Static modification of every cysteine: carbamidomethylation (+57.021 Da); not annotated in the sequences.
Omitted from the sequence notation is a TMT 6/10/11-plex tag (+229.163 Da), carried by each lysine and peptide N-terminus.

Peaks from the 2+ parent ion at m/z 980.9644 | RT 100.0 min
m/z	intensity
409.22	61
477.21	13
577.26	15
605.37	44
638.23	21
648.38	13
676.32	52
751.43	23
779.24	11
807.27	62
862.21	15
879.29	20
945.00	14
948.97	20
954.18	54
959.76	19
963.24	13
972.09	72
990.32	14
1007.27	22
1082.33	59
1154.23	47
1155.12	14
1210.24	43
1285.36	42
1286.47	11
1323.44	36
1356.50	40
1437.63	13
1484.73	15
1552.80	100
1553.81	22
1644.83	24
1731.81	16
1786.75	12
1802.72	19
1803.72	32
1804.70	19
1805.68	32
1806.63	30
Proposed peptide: SCQAMFQQINDSFR
Match confidence: almost certain, 99%
Modified residues: only the fixed ones
Precursor error: +0.4 ppm
Explained intensity: 82%
Bonds covered: 12 of 13
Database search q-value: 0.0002
Taxon: Homo sapiens
Observed mass: 1959.914 Da
Stretches of unproven order: S12-F13
Marked peaks: 409.22 -> y3, 638.23 -> y5, 751.43 -> y6, 879.29 -> y7, 1007.27 -> y8, 1154.23 -> y9, 1285.36 -> y10, 1356.50 -> y11, 1484.73 -> y12, 1644.83 -> y13, 477.21 -> b2, 605.37 -> b3, 676.32 -> b4, 807.27 -> b5, 954.18 -> b6, 1082.33 -> b7, 1210.24 -> b8, 1323.44 -> b9, 1437.63 -> b10, 1552.80 -> b11, 1786.75 -> b13, 862.21 -> y7-NH3, 990.32 -> y8-NH3, 577.26 -> a3, 648.38 -> a4, 779.24 -> a5, 972.09 -> prec-H2O^2+, 1155.12 -> y9 iso1, 1286.47 -> y10 iso1, 1553.81 -> b11 iso1

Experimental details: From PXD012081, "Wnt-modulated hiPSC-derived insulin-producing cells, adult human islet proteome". Taxonomy: Homo sapiens. Conditions of this sample: run type: fraction series; material: hiPSC-derived pancreatic endocrine cells and adult pancreatic islets (mixed in TMT pool); extract: basic pH reversed-phase peptide fraction. Proteins were cut into peptides with trypsin. Spectra were recorded on Orbitrap Fusion using CID fragmentation. Low-resolution MS/MS; allow 0.5 m/z on fragment masses.